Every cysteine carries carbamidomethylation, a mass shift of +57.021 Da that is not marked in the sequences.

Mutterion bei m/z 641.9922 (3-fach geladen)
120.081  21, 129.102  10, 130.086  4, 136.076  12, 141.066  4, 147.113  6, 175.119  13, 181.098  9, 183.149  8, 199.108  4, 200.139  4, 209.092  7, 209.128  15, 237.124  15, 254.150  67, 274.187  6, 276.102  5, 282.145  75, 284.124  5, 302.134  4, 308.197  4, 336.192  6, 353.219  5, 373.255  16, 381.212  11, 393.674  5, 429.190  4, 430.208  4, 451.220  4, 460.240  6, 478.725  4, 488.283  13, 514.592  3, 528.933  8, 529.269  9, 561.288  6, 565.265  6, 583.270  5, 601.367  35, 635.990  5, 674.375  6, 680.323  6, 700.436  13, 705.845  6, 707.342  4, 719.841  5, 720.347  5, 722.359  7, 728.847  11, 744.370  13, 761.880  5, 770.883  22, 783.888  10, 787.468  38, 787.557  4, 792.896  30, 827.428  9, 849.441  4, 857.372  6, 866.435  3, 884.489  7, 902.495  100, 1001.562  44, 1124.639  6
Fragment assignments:
* 147.11 = y1
* 460.24 = y4
* 561.29 = y5
* 674.38 = y6
* 744.37 = y13^2
* 792.90 = y14^2
* 528.93 = y14^3
* 849.44 = y15^2
* 129.10 = y1-H2O
* 130.09 = y1-NH3
* 783.89 = y14-H2O^2
* 209.09 = b2-H2O
* 857.37 = b8-H2O
* 199.11 = a2
* 635.99 = p-H2O^3
* 136.08 = imm. Y
* 529.27 = y14^3 13C
Assignment: EPLPSLEAVYLITPSEK, carrying a calcium ion in place of two protons (+37.947 Da) at an undetermined site, 90%
Protein: Syntaxin-binding protein 1 (STXBP1, P61763); Location: 66-82; Organism: Bos taurus; Observed mass: 1922.955 Da

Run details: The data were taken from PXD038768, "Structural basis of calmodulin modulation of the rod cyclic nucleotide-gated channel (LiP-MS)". The sample derives from Bos taurus. Digest: trypsin. Fragmentation by HCD; spectra measured on Orbitrap Exploris 480.